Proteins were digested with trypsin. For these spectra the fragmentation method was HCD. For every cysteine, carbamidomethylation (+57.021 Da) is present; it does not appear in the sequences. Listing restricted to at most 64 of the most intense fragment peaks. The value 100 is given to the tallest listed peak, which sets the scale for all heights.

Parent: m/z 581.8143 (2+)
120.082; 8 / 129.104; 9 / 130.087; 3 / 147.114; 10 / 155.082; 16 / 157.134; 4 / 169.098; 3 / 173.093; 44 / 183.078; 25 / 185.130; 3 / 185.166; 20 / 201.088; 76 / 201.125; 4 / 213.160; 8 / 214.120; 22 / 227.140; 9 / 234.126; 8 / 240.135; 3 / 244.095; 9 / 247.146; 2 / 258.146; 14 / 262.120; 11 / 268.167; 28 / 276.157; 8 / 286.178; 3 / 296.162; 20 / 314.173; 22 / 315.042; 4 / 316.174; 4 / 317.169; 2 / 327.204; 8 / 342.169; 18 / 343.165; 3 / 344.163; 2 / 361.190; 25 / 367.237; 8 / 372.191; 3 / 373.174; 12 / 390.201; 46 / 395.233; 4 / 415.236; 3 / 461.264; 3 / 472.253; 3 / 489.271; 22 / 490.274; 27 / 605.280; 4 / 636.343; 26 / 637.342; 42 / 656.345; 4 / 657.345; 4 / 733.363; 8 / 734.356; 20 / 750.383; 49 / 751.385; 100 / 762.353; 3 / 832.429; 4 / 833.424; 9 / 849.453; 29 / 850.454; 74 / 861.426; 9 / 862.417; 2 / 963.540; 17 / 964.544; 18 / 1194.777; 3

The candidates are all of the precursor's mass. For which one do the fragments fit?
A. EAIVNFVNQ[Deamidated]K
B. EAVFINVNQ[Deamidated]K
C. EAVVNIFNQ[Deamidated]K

Answer: A, EAIVNFVNQ[Deamidated]K. Count of matched b and y ions: 9 for A, 5 for B and 4 for C.

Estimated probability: 0.98
Identified fragments: 201.09 is b2, 750.38 is y6, 390.20 is y3, 173.09 is a2, 849.45 is y7, 636.34 is y5, 361.19 is int. VNF, 183.08 is b2-H2O, 314.17 is b3, 489.27 is y4, 214.12 is int. VN, 296.16 is b3-H2O, 185.17 is int. IV-CO, 258.15 is y2-H2O, 373.17 is y3-NH3, 262.12 is int. NF, 147.11 is y1, 244.10 is int. NQ[Deamidated], 129.10 is y1-H2O, 733.36 is y6-NH3, 234.13 is int. NF-CO, 120.08 is imm. F, 276.16 is y2, 213.16 is int. IV, 327.20 is int. IVN, 157.13 is int. AI-CO, 832.43 is y7-NH3, 395.23 is b4-H2O, 656.35 is b6-H2O, 372.19 is y3-H2O, 286.18 is a3, 185.13 is int. AI, 130.09 is y1-NH3, 343.17 is int. VNQ[Deamidated], 247.15 is int. FV